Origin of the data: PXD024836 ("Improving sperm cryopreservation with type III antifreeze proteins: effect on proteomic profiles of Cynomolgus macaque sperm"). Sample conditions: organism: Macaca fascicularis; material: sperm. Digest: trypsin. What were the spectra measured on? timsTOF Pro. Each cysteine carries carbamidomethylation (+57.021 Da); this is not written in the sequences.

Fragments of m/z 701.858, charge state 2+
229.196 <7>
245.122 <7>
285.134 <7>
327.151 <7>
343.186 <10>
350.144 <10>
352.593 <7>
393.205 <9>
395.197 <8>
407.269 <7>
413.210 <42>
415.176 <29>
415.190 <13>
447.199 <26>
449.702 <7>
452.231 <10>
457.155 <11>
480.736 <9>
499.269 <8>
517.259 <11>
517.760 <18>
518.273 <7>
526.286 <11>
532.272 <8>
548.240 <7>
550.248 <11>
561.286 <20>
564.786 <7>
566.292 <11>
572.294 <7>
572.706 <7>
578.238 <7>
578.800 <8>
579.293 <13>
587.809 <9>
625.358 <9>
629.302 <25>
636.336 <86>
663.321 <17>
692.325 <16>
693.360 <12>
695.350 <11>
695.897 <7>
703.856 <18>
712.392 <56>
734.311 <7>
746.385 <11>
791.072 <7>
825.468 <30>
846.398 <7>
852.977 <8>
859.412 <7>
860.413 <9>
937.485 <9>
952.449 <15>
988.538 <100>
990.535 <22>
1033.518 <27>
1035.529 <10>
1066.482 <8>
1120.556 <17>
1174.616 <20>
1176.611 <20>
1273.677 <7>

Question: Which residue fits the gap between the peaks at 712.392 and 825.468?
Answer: The gap equals 113.076 and corresponds to leucine or isoleucine (L/I), which has a residue mass of 113.084.

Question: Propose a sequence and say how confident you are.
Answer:
#1 MPWYLSVIHEK | 99%

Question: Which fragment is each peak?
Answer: [(413.210, "y(3)"), (625.358, "y(5)"), (712.392, "y(6)"), (825.468, "y(7)"), (988.538, "y(8)"), (1174.616, "y(9)"), (587.809, "y(9)^2+"), (636.336, "y(10)^2+"), (415.176, "b(3)"), (578.238, "b(4)"), (395.197, "y(3)-H2O"), (578.800, "y(9)-H2O^2+"), (579.293, "y(9)-NH3^2+"), (859.412, "b(7)-H2O"), (350.144, "int WY"), (447.199, "int PWY")]

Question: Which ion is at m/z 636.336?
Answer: The ion observed at m/z 636.336 is y(10)^2+. It represents the last 10 residues (PWYLSVIHEK), charge 2+.

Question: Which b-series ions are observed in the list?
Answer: b3 and b4.

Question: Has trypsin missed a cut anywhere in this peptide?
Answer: None.

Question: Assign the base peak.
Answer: The peak at m/z 988.538 is y(8): the last 8 residues (YLSVIHEK), charge 1+.